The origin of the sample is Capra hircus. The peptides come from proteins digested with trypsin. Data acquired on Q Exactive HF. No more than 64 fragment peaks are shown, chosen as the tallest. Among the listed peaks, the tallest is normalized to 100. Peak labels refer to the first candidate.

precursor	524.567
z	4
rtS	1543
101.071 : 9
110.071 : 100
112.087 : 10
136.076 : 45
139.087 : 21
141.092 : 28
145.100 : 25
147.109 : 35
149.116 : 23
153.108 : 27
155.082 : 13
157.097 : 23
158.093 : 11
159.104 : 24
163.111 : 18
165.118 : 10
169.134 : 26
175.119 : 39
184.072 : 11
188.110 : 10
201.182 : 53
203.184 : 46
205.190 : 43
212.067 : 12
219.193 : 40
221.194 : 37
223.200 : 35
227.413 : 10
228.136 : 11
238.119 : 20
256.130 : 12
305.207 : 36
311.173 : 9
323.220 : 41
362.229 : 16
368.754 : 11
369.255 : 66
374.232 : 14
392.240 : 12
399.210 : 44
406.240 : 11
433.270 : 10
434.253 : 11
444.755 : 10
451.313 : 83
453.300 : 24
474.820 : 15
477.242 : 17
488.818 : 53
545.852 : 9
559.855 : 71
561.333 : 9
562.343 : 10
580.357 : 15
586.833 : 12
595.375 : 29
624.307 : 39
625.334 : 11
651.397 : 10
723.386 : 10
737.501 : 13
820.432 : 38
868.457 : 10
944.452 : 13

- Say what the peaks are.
  cleaved tag	305.207
b(1)²⁺	369.255
y(6)-H2O²⁺	444.755
y(1)	451.313
b(3)²⁺	453.300
b(4)²⁺	488.818
b(6)²⁺	559.855
y(2)-H2O	562.343
y(2)	580.357
y(10)-H2O²⁺	586.833
b(7)²⁺	595.375
y(3)	651.397
b(1)	737.501

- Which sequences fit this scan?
  [+304.2054]-K[+304.2054]PAAAAAPGTAEK[+304.2054]
Certainty: 99%
Next best: none found

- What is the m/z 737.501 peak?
  Ion b(1) is the peak at m/z 737.501: the first residue (K), charge 1+.

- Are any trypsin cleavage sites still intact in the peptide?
  There are none.

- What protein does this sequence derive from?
  Serpin H1 (SERPINH1, A0A452DNR6), residues 23 to 35.